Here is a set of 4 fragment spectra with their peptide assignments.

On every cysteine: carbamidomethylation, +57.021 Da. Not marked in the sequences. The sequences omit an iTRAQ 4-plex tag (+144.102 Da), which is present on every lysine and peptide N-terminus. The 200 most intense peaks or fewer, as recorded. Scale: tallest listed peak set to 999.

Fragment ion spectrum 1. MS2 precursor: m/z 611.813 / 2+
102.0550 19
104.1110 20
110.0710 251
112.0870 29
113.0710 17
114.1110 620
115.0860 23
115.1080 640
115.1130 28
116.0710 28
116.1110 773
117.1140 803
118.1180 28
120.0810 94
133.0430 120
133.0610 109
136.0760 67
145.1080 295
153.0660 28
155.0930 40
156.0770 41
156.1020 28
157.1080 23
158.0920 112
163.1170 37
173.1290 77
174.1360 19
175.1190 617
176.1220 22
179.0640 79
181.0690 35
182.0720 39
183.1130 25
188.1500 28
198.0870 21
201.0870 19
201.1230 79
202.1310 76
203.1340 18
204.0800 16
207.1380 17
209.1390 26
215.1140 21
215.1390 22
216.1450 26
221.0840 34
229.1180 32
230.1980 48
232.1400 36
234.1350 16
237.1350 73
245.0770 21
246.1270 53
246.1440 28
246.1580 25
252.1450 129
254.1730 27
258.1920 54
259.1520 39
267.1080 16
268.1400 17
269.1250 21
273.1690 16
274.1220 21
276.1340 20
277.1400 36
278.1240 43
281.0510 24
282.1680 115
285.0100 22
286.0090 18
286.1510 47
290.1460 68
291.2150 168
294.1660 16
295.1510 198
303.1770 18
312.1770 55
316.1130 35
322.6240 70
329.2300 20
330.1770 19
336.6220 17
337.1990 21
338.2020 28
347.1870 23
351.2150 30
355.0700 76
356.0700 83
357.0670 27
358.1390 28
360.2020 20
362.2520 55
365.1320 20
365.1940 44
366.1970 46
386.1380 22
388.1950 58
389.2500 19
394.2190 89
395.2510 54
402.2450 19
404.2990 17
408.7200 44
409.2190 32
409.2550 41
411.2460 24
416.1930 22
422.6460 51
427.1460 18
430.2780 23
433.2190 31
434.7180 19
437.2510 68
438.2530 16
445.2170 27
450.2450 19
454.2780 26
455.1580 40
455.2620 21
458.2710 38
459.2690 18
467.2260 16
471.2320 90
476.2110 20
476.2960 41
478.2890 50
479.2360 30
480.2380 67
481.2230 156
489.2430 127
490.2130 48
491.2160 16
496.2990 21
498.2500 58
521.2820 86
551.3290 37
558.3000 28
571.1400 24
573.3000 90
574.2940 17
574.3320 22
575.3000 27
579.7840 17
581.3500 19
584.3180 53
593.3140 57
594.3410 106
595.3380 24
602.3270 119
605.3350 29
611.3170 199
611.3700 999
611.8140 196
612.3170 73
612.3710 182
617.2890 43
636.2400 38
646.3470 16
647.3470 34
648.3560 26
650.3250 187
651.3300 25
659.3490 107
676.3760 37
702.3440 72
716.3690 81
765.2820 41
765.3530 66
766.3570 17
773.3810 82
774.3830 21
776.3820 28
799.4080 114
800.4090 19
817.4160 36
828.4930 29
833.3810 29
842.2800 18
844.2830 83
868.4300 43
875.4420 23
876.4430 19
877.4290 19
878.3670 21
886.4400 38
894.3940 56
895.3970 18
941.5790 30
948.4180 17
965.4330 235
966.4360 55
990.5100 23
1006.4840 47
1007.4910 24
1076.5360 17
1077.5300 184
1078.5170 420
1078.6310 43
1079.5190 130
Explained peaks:
mz,ion
175.1190,y1
303.1770,y2
450.2450,y3
521.2820,y4
650.3250,y5
765.3530,y6
894.3940,y7
965.4330,y8
258.1920,b1
329.2300,b2
458.2710,b3
573.3000,b4
702.3440,b5
773.3810,b6
157.1080,y1-H2O
158.0920,y1-NH3
286.1510,y2-NH3
433.2190,y3-NH3
230.1980,a1
430.2780,a3
611.8140,precursor^2
316.1130,internal AED
476.2110,internal EAFQ
102.0550,immonium E
112.0870,immonium R-NH3
120.0810,immonium F
145.1080,tag ion
114.1110,reporter ion
115.1080,reporter ion
115.1130,reporter ion
116.1110,reporter ion
117.1140,reporter ion
118.1180,reporter ion+i
176.1220,y1+i
612.3170,precursor^2+i
651.3300,y5+i
766.3570,y6+i
774.3830,b6+i
895.3970,y7+i
966.4360,y8+i
Match: LAEDEAFQR - 0.99
Molecular formula: C50[13C]3H83N14[15N]O18 | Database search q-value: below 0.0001

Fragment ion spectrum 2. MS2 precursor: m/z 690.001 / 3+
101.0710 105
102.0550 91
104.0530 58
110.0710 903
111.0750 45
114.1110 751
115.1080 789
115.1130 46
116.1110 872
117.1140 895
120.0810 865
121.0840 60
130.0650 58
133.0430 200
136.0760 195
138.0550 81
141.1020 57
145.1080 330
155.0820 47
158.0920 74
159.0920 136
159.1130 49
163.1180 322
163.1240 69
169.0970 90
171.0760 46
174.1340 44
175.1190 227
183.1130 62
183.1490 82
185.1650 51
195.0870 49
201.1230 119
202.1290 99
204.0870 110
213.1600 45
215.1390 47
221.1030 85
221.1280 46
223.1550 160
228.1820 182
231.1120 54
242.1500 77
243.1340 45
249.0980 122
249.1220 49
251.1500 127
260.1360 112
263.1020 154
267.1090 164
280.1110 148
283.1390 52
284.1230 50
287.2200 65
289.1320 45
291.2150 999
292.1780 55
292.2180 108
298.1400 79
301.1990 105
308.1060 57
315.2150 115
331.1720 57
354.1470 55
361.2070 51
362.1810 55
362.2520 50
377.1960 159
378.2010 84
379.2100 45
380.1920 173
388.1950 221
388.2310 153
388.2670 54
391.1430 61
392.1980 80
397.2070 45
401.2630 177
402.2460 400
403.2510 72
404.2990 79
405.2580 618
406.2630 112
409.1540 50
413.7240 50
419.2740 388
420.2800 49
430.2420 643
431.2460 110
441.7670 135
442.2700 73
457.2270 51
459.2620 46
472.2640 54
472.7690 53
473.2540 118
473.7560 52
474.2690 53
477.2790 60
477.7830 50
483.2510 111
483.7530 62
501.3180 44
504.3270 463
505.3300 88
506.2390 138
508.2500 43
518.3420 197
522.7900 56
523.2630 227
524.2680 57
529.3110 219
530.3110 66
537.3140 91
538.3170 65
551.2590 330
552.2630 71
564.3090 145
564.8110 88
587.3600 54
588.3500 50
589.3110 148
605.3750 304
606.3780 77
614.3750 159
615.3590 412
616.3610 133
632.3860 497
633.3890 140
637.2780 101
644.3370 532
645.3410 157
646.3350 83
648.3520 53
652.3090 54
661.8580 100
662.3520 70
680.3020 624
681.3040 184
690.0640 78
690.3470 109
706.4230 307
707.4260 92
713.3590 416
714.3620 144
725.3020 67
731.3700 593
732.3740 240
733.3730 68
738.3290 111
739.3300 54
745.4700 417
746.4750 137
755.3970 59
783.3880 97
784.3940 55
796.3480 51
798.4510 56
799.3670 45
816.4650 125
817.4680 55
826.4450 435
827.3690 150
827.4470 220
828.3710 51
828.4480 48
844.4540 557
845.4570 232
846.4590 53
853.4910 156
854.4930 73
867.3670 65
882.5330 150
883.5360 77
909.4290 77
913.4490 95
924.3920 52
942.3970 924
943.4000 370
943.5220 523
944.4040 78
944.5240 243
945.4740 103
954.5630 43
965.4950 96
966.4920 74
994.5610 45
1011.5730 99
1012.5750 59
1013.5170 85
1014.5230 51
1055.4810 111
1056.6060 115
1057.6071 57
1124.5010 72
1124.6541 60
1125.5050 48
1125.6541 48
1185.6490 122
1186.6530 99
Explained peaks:
mz,ion
291.2150,y1
419.2740,y2
518.3420,y3
605.3750,y4
706.4230,y5
853.4910,y6
1013.5170,y7
260.1360,b1
331.1720,b2
388.1950,b3
551.2590,b4
680.3020,b5
827.3690,b6
942.3970,b7
1055.4810,b8
401.2630,y2-H2O
402.2460,y2-NH3
501.3180,y3-NH3
587.3600,y4-H2O
588.3500,y4-NH3
924.3920,b7-H2O
523.2630,a4
652.3090,a5
391.1430,internal CFT-H2O
409.1540,internal CFT
101.0710,immonium Q
102.0550,immonium E
120.0810,immonium F
133.0430,immonium C(cam)
136.0760,immonium Y
145.1080,tag ion
114.1110,reporter ion
115.1080,reporter ion
115.1130,reporter ion
116.1110,reporter ion
117.1140,reporter ion
121.0840,immonium F+i
292.2180,y1+i
403.2510,y2-NH3+i
420.2800,y2+i
524.2680,a4+i
552.2630,b4+i
606.3780,y4+i
681.3040,b5+i
707.4260,y5+i
828.3710,b6+i
854.4930,y6+i
943.4000,b7+i
944.4040,b7+2i
1014.5230,y7+i
Match: DAGYEFDICFTSVQK - 0.99
Molecular formula: C87[13C]6H138N20[15N]2O29S | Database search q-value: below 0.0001

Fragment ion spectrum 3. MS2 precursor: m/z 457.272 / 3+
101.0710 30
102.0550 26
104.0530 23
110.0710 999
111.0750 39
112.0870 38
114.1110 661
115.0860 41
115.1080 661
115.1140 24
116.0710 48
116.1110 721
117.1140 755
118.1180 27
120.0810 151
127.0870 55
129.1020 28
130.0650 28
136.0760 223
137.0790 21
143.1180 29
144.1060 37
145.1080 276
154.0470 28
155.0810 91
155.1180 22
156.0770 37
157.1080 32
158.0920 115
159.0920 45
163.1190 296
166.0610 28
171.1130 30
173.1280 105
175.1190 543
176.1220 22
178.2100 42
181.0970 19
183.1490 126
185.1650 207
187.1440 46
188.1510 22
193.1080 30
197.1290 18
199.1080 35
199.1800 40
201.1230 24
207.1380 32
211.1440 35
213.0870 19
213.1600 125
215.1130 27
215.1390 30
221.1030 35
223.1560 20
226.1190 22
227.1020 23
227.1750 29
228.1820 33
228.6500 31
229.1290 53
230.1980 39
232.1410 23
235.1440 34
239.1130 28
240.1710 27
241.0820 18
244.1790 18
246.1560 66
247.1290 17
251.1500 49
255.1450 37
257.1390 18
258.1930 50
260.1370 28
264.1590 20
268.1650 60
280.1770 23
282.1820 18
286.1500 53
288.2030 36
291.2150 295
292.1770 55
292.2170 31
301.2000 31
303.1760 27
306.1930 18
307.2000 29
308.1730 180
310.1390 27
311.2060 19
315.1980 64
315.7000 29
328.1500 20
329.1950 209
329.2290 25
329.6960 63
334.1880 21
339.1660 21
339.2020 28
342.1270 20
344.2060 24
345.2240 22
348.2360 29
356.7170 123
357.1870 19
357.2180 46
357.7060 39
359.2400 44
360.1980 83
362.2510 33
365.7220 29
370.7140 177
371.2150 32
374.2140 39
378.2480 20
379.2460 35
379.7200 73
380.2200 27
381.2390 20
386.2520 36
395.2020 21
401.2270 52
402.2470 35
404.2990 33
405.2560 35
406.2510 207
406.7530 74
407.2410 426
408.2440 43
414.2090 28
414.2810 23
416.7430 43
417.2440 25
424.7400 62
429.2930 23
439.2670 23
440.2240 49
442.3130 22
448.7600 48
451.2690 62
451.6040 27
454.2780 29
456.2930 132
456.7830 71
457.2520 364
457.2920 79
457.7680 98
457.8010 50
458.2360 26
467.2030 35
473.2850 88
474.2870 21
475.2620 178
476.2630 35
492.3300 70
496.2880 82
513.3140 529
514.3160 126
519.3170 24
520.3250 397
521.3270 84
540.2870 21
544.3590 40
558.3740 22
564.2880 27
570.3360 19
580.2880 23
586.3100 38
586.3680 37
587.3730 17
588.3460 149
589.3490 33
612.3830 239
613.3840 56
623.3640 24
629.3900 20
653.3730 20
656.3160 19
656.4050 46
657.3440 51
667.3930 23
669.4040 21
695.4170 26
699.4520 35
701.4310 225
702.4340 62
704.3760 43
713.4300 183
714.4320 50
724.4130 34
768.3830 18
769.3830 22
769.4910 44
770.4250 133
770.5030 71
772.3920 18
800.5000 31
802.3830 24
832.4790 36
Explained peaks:
mz,ion
175.1190,y1
246.1560,y2
359.2400,y3
228.6500,y4^2
513.3140,y5
612.3830,y6
713.4300,y7
308.1730,b1
407.2410,b2
520.3250,b3
329.1950,b4^2
379.7200,b5^2
157.1080,y1-H2O
158.0920,y1-NH3
229.1290,y2-NH3
439.2670,y4-NH3
496.2880,y5-NH3
695.4170,y7-H2O
832.4790,y8-H2O
416.7430,y8-H2O^2
473.2850,y9-H2O^2
370.7140,b5-H2O^2
448.7600,b7-H2O^2
280.1770,a1
379.2460,a2
492.3300,a3
451.2690,precursor-H2O^3
127.0870,internal GP-CO
155.0810,internal GP
173.1280,internal TV-CO
183.1490,internal PI-CO
185.1650,internal VI-CO
201.1230,internal TV
211.1440,internal PI
213.1600,internal VI
221.1030,internal HT-H2O
223.1560,internal IH-CO
239.1130,internal HT
251.1500,internal IH
268.1650,internal GPI
282.1820,internal PIA
339.2020,internal GPIA
395.2020,internal HTVG
110.0710,immonium H
112.0870,immonium R-NH3
136.0760,immonium Y
145.1080,tag ion
114.1110,reporter ion
115.1080,reporter ion
115.1140,reporter ion
116.1110,reporter ion
117.1140,reporter ion
111.0750,immonium H+i
118.1180,reporter ion+i
137.0790,immonium Y+i
176.1220,y1+i
329.6960,b4^2+i
371.2150,b5-H2O^2+i
380.2200,b5^2+i
408.2440,b2+i
417.2440,y8-H2O^2+i
451.6040,precursor-H2O^3+i
514.3160,y5+i
521.3270,b3+i
613.3840,y6+i
714.4320,y7+i
Match: YVIHTVGPIAR - 0.99
Molecular formula: C61[13C]3H104N17[15N]O15 | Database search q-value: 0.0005

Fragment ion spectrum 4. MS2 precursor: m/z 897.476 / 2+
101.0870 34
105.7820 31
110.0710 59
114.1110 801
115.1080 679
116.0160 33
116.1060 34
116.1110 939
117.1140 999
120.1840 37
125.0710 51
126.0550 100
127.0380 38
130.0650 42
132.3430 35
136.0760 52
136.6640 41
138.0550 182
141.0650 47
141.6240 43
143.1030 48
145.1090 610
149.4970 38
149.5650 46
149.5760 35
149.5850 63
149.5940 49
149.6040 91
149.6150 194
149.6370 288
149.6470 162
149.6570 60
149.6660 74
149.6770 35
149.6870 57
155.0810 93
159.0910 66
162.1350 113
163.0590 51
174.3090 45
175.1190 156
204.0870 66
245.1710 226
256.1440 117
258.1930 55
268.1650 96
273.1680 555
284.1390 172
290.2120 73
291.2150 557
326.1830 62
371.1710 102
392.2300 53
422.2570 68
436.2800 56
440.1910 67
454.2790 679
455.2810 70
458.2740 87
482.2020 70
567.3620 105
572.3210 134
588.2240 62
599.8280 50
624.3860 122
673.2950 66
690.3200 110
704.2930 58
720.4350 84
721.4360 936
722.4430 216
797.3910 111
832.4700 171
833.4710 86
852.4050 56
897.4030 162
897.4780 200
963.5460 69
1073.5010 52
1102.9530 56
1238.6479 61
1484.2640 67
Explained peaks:
mz,ion
291.2150,y1
454.2790,y2
567.3620,y3
624.3860,y4
721.4360,y5
963.5460,y7
1238.6479,y10
273.1680,b1
832.4700,y6-NH3
245.1710,a1
897.4780,precursor^2
155.0810,internal PG
256.1440,internal PW-CO
268.1650,internal PGI
284.1390,internal PW
371.1710,internal PWS
673.2950,internal PWSSTN
136.0760,immonium Y
159.0910,immonium W
145.1090,tag ion
114.1110,reporter ion
115.1080,reporter ion
116.1060,reporter ion
116.1110,reporter ion
117.1140,reporter ion
455.2810,y2+i
722.4430,y5+i
833.4710,y6-NH3+i
Match: QPWSSTNQPGIYK - 0.99
Molecular formula: C76[13C]6H124N20[15N]2O23 | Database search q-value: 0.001

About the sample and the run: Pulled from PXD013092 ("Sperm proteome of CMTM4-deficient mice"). Origin (species): Mus musculus. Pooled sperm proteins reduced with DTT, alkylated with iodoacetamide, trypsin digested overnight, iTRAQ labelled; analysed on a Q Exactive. The sample: material: sperm; itraq mix: Cmtm4 knockout and wild type. Protein cleavage by trypsin. Note that the instrument was Q Exactive.